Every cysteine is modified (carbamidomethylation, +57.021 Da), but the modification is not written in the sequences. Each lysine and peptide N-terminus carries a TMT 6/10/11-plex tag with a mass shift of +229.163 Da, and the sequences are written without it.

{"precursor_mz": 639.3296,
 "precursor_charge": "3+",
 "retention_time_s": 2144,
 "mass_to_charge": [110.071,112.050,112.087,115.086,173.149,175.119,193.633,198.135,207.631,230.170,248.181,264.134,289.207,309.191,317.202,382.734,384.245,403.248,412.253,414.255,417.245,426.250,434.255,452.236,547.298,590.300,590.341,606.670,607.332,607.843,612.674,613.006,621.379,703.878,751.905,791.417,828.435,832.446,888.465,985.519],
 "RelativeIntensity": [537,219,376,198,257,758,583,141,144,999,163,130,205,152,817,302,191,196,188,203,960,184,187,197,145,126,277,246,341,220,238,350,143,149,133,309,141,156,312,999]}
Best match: SPPPRS(ph)PPPSPPTHR (confidence 0.99)
Molecular formula: C79[13C]4H132N24[15N]O25P | Mass error: +0.1 ppm | Share of listed intensity explained: 60% | Backbone bonds with an ion: 8 of 14 | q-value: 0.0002 | Source protein: Nuclear envelope pore membrane protein POM 121 (POM121, Q96HA1) | Protein positions: 179-193 | Organism: Homo sapiens
Matched peaks:
  175.119 y1
  607.332 y5
  791.417 y7
  888.465 y8
  985.519 y9
  317.202 b1
  414.255 b2
  382.734 b5(2+)
  590.300 y5-NH3
  417.245 b6-H3PO4(2+)
  289.207 a1
  606.670 parent-H3PO4(3+)
  110.071 Imm-H
  112.087 Imm-R-NH3
  230.170 intact tag

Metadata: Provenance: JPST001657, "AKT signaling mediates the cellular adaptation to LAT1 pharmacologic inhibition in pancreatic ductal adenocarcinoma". Taxonomy: Homo sapiens. For digestion, trypsin was used. MS/MS acquired on Q Exactive.